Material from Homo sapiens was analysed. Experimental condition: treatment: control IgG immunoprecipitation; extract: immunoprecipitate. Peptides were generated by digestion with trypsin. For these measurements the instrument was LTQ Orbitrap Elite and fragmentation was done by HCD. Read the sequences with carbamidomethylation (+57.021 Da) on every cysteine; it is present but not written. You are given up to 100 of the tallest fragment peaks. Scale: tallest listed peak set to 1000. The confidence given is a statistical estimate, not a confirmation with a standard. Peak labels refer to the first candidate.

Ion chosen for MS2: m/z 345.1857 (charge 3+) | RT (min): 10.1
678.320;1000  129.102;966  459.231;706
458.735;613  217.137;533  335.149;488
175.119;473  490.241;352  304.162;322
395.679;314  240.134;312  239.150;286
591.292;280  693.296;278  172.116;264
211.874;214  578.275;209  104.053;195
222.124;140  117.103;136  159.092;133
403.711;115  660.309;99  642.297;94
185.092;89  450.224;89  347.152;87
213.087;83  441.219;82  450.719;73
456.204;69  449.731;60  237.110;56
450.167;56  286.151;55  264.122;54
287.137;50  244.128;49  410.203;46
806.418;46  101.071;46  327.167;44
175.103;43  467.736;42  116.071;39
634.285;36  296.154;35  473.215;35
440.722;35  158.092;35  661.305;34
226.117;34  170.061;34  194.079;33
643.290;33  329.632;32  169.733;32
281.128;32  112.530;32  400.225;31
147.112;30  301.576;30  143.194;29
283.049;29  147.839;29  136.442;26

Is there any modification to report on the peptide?
No, nothing to report.

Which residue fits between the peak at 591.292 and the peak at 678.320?
The residue matching the gap of 87.028 is serine (S), residue mass 87.032.

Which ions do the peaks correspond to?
{"imm(Q)": 101.071, "y1-NH3": 158.092, "imm(W)": 159.092, "y1": 175.119, "y3-NH3²⁺": 237.110, "y2-H2O": 286.151, "y2-NH3": 287.137, "y2": 304.162, "y6²⁺": 403.711, "y7-H2O²⁺": 458.735, "y7-NH3²⁺": 459.231, "y7²⁺": 467.736, "y3-NH3": 473.215, "y3": 490.241, "y4": 591.292, "y5-H2O": 660.309, "y5": 678.320, "y6": 806.418}

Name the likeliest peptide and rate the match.
1) VQKSTWER, probability 0.99